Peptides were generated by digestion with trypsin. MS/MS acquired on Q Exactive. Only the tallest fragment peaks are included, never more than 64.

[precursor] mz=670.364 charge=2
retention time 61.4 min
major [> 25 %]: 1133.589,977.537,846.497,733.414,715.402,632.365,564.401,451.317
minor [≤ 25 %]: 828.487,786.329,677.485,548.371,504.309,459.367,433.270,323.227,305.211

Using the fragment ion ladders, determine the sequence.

Converting the precursor at m/z 670.364 (2+) to neutral mass gives 1338.713 Da.

From the N-terminus, the b series, with one proton (1.007) as its origin:
b1 433.270: +432.263 = Q with the terminal +304.21
b2 504.309: +71.039 = A
b3 632.365: +128.056 = Q
b4 733.414: +101.049 = T
b5 846.497: +113.083 = L/I
b6 977.537: +131.040 = M
The whole peptide (MH+ - H2O) lies 344.17 above the last b ion, matching an unresolved gap

These steps get as far as (+304.21)-QAQTLM[344.17 Da], leaving the gaps open. Each L may be isoleucine.

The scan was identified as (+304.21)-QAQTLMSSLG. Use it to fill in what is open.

344.17 = SSLG (calculated 344.170)
The whole peptide comes to 1338.714 Da, against 1338.713 measured.

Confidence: 0.99
Labelled peaks:
  846.497 b5
  733.414 b4
  715.402 b4-H2O
  1133.589 b8-H2O
  632.365 b3
  977.537 b6
  433.270 b1
  828.487 b5-H2O
  504.309 b2
  305.211 tag ion